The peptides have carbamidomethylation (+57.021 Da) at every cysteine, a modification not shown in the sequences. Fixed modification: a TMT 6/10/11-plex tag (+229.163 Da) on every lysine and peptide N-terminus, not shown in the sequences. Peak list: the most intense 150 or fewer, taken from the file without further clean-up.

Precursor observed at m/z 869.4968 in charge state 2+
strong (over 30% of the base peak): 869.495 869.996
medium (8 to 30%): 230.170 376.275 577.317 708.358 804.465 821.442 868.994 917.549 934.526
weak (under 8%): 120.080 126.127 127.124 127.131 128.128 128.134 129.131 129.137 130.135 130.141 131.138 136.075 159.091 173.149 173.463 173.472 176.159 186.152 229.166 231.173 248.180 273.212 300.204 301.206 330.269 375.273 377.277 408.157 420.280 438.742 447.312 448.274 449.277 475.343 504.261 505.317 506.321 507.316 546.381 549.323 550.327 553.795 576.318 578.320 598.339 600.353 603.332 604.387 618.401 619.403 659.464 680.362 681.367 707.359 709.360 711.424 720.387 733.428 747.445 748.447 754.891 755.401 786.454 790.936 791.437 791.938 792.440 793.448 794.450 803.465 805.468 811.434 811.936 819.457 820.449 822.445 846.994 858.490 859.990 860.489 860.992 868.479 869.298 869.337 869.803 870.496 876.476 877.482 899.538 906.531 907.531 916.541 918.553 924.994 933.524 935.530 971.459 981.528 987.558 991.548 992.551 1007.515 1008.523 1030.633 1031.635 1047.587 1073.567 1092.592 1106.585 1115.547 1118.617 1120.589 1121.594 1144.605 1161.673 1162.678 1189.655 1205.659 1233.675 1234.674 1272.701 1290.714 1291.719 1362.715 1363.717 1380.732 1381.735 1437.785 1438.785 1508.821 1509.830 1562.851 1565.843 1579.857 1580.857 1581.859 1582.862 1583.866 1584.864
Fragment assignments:
376.275: y(1)
505.317: y(2)
618.401: y(3)
747.445: y(4)
804.465: y(5)
917.549: y(6)
1030.633: y(7)
1161.673: y(8)
1290.714: y(9)
1437.785: y(10)
301.206: b(1)
448.274: b(2)
577.317: b(3)
708.358: b(4)
821.442: b(5)
934.526: b(6)
991.548: b(7)
1120.589: b(8)
1233.675: b(9)
1362.715: b(10)
786.454: y(5)-H2O
899.538: y(6)-H2O
1272.701: y(9)-H2O
273.212: a(1)
420.280: a(2)
549.323: a(3)
680.362: a(4)
793.448: a(5)
906.531: a(6)
1092.592: a(8)
860.489: precursor-H2O^2
869.495: precursor^2
408.157: int(FEM)
120.080: imm F
230.170: whole tag
126.127: reporter
127.124: reporter
127.131: reporter
128.128: reporter
128.134: reporter
129.131: reporter
129.137: reporter
130.135: reporter
130.141: reporter
131.138: reporter
231.173: whole tag 13C
377.277: y(1) 13C
449.277: b(2) 13C
506.321: y(2) 13C
550.327: a(3) 13C
578.320: b(3) 13C
619.403: y(3) 13C
681.367: a(4) 13C
709.360: b(4) 13C
748.447: y(4) 13C
794.450: a(5) 13C
805.468: y(5) 13C
822.445: b(5) 13C
860.992: precursor-H2O^2 13C
869.996: precursor^2 13C
870.496: precursor^2 13C2
907.531: a(6) 13C
918.553: y(6) 13C
935.530: b(6) 13C
992.551: b(7) 13C
1031.635: y(7) 13C
1121.594: b(8) 13C
1162.678: y(8) 13C
1234.674: b(9) 13C
1291.719: y(9) 13C
1363.717: b(10) 13C
1438.785: y(10) 13C
Candidate: AFEMLIGEIEK - near certain
Modifications: only the fixed ones
Matched intensity: 87%
Cleavages seen: 10 of 10
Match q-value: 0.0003
Source protein: Putative GTP-binding protein (CTHT_0028020, G0S7G1)
Residues: 206-216

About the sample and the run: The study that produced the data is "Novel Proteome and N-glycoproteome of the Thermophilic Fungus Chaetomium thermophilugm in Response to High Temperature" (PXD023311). The sample was prepared from Thermochaetoides thermophila. Experimental condition: strain: CGMCC 3.17990; material: mycelium; medium: CCM medium; time: 3 days growth; temperature: 30, 50 and 55 °C mixed in one TMT set; fraction: 1. The proteins were cleaved with trypsin. MS2 spectra: HCD, acquired on Q Exactive Plus.